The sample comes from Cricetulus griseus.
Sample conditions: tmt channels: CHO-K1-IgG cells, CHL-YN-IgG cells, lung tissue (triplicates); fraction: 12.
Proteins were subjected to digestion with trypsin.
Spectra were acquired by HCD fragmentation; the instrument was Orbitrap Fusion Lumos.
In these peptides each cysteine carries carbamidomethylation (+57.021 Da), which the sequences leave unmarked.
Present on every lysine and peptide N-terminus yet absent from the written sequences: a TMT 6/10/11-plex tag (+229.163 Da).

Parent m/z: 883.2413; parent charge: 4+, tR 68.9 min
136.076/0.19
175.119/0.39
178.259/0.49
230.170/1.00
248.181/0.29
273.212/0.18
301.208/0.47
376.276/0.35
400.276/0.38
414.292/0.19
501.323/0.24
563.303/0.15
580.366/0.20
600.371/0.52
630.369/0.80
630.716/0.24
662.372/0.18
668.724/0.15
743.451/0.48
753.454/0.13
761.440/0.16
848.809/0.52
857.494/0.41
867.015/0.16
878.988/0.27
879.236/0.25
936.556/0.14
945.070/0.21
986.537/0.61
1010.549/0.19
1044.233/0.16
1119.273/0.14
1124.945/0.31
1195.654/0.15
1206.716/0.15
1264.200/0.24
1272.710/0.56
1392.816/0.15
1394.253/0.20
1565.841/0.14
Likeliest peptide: AVTELNEPLSNEDRNLLSVAYKNVVGAR (confident)
Modified residues: only the fixed ones; Precursor mass error: +1.6 ppm; Backbone bonds with an ion: 15 of 27; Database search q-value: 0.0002; Observed mass: 3528.936 Da
Ion assignments: 136.076 imm(Y); 175.119 y1; 230.170 whole tag; 273.212 a1; 301.208 b1; 400.276 b2; 501.323 b3; 630.369 b4; 668.724 y16³⁺; 743.451 b5; 753.454 y12²⁺; 848.809 y21³⁺; 857.494 b6; 867.015 y14²⁺; 878.988 precursor-NH3⁴⁺; 879.236 precursor-NH3⁴⁺ iso1; 936.556 y15-NH3²⁺; 945.070 y15²⁺; 986.537 b7; 1010.549 b23³⁺; 1044.233 y26³⁺; 1119.273 b27³⁺; 1206.716 y9; 1264.200 y21-NH3²⁺; 1272.710 y21²⁺; 1392.816 y11; 1394.253 y23²⁺; 1565.841 y26²⁺